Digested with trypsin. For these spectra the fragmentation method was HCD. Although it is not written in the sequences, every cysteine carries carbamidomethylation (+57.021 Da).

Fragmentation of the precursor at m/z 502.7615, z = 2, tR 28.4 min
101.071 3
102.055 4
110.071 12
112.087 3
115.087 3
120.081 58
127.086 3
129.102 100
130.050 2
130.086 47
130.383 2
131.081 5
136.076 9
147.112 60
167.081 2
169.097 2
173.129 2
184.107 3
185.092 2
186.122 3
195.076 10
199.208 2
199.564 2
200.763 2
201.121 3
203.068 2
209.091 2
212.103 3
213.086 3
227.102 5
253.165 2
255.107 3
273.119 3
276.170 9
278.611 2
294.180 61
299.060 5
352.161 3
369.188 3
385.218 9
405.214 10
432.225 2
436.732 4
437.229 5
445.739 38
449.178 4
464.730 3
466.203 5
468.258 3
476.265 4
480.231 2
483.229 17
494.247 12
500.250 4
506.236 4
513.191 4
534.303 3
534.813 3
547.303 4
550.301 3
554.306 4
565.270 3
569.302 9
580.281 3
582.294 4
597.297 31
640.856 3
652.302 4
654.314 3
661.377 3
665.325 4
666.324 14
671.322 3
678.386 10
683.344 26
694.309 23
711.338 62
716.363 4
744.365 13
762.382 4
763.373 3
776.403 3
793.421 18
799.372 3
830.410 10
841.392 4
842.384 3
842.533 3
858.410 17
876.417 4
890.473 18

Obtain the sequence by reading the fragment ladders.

The precursor, m/z 502.7615 with charge state 2+, has neutral mass 1003.508 Da.

y series, reading in from the C-terminus, initial value water plus a proton (19.018):
y1 147.112: +128.094 = K
y2 294.180: +147.068 = F
y 678.386: +384.206 = a gap of unknown composition
y 793.421: +115.035 = D
y 890.473: +97.052 = P
From: last y ion; to: whole peptide (MH+); difference: 114.04 = N

b fragments, read from the N-terminus, starting with one proton (1.007):
b2 212.103: +211.096 = perhaps N + P (order unknown)
b4 483.229: +271.126 = perhaps D + R (order unknown)
b5 582.294: +99.065 = V
b6 711.338: +129.044 = E
b7 858.410: +147.072 = F
MH+ minus water minus the last b ion: 128.10 = K

Between the cleavages of b 483.229 and y 678.386, by the precursor mass: 156.09 = R

The assignment is NPDRVEFK, and calculation gives its mass as 1003.509 Da.

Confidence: 0.99
Assigned peaks: 147.112 y(1); 294.180 y(2); 678.386 y(5); 793.421 y(6); 890.473 y(7); 445.739 y(7)^2; 212.103 b(2); 483.229 b(4); 582.294 b(5); 711.338 b(6); 858.410 b(7); 129.102 y(1)-H2O; 130.086 y(1)-NH3; 276.170 y(2)-H2O; 405.214 y(3)-H2O; 776.403 y(6)-NH3; 436.732 y(7)-H2O^2; 437.229 y(7)-NH3^2; 195.076 b(2)-NH3; 466.203 b(4)-NH3; 565.270 b(5)-NH3; 694.309 b(6)-NH3; 841.392 b(7)-NH3; 184.107 a(2); 554.306 a(5); 683.344 a(6); 830.410 a(7); 494.247 precursor-NH3^2; 185.092 internal PD-CO; 213.086 internal PD; 369.188 internal PDR; 385.218 internal RVE; 468.258 internal PDRV; 597.297 internal PDRVE; 744.365 internal PDRVEF; 102.055 immonium E; 112.087 immonium R-NH3; 120.081 immonium F